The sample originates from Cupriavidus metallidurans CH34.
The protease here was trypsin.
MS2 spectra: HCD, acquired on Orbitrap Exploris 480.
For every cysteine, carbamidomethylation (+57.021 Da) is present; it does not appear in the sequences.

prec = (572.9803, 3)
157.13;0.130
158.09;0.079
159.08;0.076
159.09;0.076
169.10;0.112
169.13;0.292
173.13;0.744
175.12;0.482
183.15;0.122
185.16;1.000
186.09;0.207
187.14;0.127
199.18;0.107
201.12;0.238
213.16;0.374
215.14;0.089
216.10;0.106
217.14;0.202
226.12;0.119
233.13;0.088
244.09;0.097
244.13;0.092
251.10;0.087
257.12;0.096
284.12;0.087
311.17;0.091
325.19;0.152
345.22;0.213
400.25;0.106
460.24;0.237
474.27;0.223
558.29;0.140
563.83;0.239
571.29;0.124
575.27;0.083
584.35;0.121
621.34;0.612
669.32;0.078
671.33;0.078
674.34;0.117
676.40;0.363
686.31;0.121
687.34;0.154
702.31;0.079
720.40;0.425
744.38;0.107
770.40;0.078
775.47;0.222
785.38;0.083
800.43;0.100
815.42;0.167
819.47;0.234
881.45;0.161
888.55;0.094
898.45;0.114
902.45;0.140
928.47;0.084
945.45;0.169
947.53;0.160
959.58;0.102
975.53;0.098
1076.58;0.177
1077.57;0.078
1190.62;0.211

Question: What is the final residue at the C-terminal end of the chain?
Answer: It is arginine (R).

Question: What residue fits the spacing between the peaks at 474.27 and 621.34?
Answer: With a residue mass of 147.07, phenylalanine (F) matches the gap of 147.07.

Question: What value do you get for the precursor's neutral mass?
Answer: 1715.919 Da [(m/z − 1.00728) × 3].

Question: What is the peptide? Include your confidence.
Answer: LVADKNEQVVFEVAR
Match confidence: 0.99

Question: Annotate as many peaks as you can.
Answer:
| m/z | ion |
|---|---|
| 158.09 | y1-17 |
| 175.12 | y1 |
| 185.16 | a2 |
| 213.16 | b2 |
| 216.10 | internal-NE-28 |
| 244.09 | internal-NE |
| 244.13 | internal-DK |
| 311.17 | y5(2+) |
| 345.22 | y3 |
| 474.27 | y4 |
| 621.34 | y5 |
| 720.40 | y6 |
| 744.38 | y13-17(2+) |
| 770.40 | b7 |
| 819.47 | y7 |
| 881.45 | b8-17 |
| 898.45 | b8 |
| 947.53 | y8 |
| 1076.58 | y9 |
| 1190.62 | y10 |

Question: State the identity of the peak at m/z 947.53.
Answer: The signal at m/z 947.53 corresponds to y8, namely the last 8 residues (QVVFEVAR), charge 1+.